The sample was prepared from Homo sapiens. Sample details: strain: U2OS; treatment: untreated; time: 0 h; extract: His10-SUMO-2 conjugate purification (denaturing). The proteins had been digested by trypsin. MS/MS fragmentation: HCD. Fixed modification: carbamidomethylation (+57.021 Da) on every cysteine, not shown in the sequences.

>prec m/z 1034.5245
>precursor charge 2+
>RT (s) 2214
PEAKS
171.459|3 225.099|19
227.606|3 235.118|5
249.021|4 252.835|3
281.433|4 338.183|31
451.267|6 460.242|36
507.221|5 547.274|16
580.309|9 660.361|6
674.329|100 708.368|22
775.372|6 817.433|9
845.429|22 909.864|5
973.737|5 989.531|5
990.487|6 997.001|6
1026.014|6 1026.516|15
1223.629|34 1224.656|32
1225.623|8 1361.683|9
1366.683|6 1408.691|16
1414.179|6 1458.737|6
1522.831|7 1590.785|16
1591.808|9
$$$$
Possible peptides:
- SHILEQHPHTLDLSPSEK | 0.99
Modified residues: none
Molecular formula: C90H142N26O30
Precursor error: -2.0 ppm
Backbone bonds with an ion: 9 of 17
Organism: Homo sapiens
Order not fixed by the main ion series: S1-H2, P8-D12, P15-K18
Assigned peaks: 460.242 = y4, 1223.629 = y11, 338.183 = b3, 845.429 = b7, 708.368 = b6, 225.099 = b2, 547.274 = y5, 1408.691 = b12, 1026.516 = parent-17^2 isotope, 580.309 = b5, 817.433 = a7, 451.267 = b4, 660.361 = y6, 1026.014 = parent-17^2, 235.118 = internal HP